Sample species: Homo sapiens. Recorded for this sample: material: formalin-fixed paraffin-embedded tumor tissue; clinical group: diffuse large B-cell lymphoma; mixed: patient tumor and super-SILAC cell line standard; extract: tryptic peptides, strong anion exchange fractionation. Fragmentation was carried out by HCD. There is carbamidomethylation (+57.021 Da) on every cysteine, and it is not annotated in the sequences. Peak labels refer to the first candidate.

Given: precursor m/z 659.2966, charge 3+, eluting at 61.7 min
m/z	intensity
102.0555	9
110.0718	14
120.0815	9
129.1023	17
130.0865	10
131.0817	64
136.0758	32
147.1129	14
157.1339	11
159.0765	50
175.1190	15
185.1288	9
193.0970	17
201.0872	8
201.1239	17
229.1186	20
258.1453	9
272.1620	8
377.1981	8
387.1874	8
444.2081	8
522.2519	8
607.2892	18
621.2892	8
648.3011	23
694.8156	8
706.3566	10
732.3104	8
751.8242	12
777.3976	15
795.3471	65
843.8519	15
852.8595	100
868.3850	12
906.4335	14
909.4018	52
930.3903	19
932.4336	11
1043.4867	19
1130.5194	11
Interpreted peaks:
| m/z | ion |
|---|---|
| 852.8595 | y15^2 |
| 795.3471 | y14^2 |
| 131.0817 | a2 |
| 909.4018 | y16^2 |
| 159.0765 | b2 |
| 229.1186 | internal-LD |
| 1043.4867 | y9 |
| 607.2892 | y5 |
| 201.1239 | internal-VT |
| 777.3976 | y7 |
| 175.1190 | y1 |
| 843.8519 | y15-H2O^2 |
| 110.0718 | imm H |
| 906.4335 | y8 |
| 751.8242 | y13^2 |
| 1130.5194 | y10 |
| 157.1339 | internal-AL-CO |
| 706.3566 | y6 |
| 185.1288 | internal-AL |
| 102.0555 | imm E |
| 387.1874 | b4 |
| 272.1620 | b3 |
| 377.1981 | y3 |
| 621.2892 | y11-NH3^2 |
| 522.2519 | y9^2 |
| 201.0872 | internal-Q[Deamidated]A |
Hits:
* SALDSDEQSHQ[Deamidated]AVTEAMR: 99%
PTMs: deamidation on Q11
Elemental formula: C78H126N24O34S
Precursor mass error: +4.6 ppm
Measured neutral mass: 1974.868 Da
Order not shown by the fragments: S1-A2, D6-Q8, T14-E15, A16-M17